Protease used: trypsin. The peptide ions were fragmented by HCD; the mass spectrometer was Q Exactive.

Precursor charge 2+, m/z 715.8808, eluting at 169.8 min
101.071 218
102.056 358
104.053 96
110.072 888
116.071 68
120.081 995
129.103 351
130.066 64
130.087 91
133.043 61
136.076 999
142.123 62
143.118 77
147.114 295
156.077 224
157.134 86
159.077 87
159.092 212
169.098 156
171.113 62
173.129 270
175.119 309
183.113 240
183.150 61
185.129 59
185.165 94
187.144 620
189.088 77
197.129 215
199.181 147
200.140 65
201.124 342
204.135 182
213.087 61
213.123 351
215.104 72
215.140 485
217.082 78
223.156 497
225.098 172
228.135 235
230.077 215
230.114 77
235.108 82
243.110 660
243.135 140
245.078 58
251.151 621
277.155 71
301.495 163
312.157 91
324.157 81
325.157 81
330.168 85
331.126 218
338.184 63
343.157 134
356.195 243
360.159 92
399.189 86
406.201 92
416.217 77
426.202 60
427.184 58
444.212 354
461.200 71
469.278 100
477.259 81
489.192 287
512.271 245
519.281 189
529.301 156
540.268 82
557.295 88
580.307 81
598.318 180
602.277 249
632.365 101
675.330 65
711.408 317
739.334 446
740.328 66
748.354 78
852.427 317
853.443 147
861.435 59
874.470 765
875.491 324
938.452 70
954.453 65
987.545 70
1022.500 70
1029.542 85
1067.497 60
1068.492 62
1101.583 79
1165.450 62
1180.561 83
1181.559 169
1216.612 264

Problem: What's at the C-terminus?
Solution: It is serine (S).

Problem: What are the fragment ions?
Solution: 243.11 y2 +HS, 356.20 y3 +L, 469.28 y4 +I, 598.32 y5 +E, 711.41 y6 +L, 874.47 y7 +Y, 987.55 y8 +I, 1101.58 y9 +N, 1216.61 y10 +D, 215.14 b2 +LT, 330.17 b3 +D, 444.21 b4 +N, 557.30 b5 +I, 225.10 y2-H2O, 338.18 y3-H2O, 580.31 y5-H2O, 197.13 b2-H2O, 312.16 b3-H2O, 426.20 b4-H2O, 427.18 b4-NH3, 540.27 b5-NH3, 187.14 a2, 416.22 a4, 529.30 a5, 331.13 internal TDN, 406.20 internal YLE, 519.28 internal IYLE, 102.06 imm E, 110.07 imm H, 136.08 imm Y

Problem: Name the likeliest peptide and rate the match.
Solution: LTDNIYLEILHS [very strong, 99%]

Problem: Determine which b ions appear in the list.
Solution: b2, b3, b4 and b5.

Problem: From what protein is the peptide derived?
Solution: Deoxynucleoside triphosphate triphosphohydrolase SAMHD1 (SAMHD1, Q5ZJL9, Gallus gallus), residues 413 to 424.

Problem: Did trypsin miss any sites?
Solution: It has none.